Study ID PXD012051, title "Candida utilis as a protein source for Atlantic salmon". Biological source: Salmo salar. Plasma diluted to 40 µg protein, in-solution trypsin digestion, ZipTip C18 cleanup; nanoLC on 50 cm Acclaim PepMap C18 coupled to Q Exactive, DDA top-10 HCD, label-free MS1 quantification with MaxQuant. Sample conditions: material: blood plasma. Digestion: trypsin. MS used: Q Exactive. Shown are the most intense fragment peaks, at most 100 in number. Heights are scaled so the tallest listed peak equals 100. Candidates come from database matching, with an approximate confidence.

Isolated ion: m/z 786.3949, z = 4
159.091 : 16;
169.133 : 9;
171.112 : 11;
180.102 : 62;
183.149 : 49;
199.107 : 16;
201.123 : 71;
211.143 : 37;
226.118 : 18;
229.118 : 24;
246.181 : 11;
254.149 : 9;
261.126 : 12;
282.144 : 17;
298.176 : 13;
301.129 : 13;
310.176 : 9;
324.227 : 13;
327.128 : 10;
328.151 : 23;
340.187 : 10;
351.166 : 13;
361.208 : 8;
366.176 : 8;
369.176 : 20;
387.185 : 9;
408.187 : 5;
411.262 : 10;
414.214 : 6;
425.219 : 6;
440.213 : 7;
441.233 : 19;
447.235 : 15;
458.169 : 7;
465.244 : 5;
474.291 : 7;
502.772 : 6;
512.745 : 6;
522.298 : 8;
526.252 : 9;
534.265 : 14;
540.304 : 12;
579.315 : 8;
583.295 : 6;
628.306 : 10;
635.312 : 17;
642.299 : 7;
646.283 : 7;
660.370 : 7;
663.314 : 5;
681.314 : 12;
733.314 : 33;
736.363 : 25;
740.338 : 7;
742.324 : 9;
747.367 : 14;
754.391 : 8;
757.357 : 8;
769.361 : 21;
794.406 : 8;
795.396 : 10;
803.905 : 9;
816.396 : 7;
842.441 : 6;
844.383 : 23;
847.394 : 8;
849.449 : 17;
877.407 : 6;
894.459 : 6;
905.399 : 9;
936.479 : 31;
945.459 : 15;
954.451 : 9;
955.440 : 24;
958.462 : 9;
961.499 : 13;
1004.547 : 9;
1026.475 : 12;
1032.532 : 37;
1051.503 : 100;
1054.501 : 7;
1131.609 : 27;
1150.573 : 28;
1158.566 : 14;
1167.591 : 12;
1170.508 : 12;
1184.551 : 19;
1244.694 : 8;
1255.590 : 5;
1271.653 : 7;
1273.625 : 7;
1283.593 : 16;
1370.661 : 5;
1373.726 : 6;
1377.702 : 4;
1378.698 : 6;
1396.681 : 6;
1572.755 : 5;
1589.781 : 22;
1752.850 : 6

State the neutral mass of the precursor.
3141.550 Da [(m/z − 1.00728) × 4].

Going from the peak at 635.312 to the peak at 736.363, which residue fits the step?
The distance between the peaks is 101.051, which fits the residue mass of threonine (T), 101.048.

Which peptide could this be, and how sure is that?
EVASPLLSEVDLHYPDNLVN(deam)SLTTSHYK, 0.99

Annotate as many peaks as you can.
201.123 [a2], 229.118 [b2], 282.144 [b3-H2O], 298.176 [int SPL], 310.176 [y2], 324.227 [int PLL], 327.128 [int PDN], 366.176 [int DLH], 369.176 [b4-H2O], 387.185 [b4], 411.262 [int SPLL], 414.214 [int LHY], 440.213 [int PDNL], 447.235 [y3], 465.244 [int VDLH], 526.252 [y9^2], 534.265 [y4], 540.304 [int PLLSE], 579.315 [b6-H2O], 635.312 [y5], 736.363 [y6], 795.396 [y14^2], 849.449 [y7], 936.479 [y8], 945.459 [y16^2], 1051.503 [y9], 1150.573 [y10], 1273.625 [y22^2], 1377.702 [y12], 1378.698 [y24^2], 1572.755 [y14-NH3], 1589.781 [y14], 1752.850 [y15]